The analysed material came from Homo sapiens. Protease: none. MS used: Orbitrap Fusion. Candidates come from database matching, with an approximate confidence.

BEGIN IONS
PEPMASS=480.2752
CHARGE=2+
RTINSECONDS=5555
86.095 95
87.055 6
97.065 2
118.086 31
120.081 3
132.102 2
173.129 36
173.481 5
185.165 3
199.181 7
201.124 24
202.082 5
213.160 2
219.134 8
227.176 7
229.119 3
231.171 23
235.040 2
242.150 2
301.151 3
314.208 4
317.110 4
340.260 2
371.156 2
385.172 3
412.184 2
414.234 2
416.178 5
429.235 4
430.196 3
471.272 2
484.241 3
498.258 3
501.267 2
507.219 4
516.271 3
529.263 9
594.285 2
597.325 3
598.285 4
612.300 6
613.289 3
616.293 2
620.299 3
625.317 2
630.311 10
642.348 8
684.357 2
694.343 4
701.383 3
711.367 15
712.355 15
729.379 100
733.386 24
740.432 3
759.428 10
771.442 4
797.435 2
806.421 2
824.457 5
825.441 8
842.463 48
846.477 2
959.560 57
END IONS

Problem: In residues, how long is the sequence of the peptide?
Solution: 9 residues long.

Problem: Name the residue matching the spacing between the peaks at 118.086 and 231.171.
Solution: Taking the difference yields 113.085, in agreement with leucine or isoleucine (L/I), residue mass 113.084.

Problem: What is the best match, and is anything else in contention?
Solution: SLLDSNVLV (confidence 99%)

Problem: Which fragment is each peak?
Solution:
ion	m/z
y1	118.086
y2	231.171
y7	759.428
b2	201.124
b3	314.208
b4	429.235
b5	516.271
b6	630.311
b7	729.379
b8	842.463
y2-H2O	213.160
b5-H2O	498.258
b6-H2O	612.300
b6-NH3	613.289
b7-H2O	711.367
b7-NH3	712.355
b8-H2O	824.457
b8-NH3	825.441
a2	173.129
a7	701.383
precursor-H2O++	471.272
int(LL-CO)	199.181
int(SN)	202.082
int(LL)	227.176
int(LD)	229.119
int(SNV)	301.151
int(DSN)	317.110
int(SNVL)	414.234
int(DSNV)	416.178
int(LDSN)	430.196
immonium L/I	86.095
immonium N	87.055

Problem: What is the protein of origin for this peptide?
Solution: Protein DOP1B (DOP1B, Q9Y3R5), residues 234 to 242.